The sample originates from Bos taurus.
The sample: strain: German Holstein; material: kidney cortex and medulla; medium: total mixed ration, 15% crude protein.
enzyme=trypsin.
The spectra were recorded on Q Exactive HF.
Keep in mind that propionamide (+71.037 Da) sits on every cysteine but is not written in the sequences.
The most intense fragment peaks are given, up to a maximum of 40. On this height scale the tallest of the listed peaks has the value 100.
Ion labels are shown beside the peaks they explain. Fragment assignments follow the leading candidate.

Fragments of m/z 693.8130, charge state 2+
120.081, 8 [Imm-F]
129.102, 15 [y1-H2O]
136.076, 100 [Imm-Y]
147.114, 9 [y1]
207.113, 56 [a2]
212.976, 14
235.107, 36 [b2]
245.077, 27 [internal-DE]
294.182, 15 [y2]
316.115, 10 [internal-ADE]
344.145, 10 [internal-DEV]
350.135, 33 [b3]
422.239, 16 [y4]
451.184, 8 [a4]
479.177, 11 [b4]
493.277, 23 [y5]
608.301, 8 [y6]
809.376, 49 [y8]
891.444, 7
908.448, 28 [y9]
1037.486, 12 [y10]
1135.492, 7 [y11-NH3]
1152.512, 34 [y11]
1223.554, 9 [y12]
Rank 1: YADEVNSDAGAFK (confident, 99%)
PTMs: none
Formula: C60H87N15O23
Theoretical neutral mass: 1385.6099 Da
Intensity explained: 96%
Bond coverage: 10 of 12
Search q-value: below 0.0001
Protein: Signal recognition particle subunit SRP68 (SRP68, A0A3Q1LNK7)
Position in protein: 492-504
Residues whose order the peaks leave open: N6-S7, G10-A11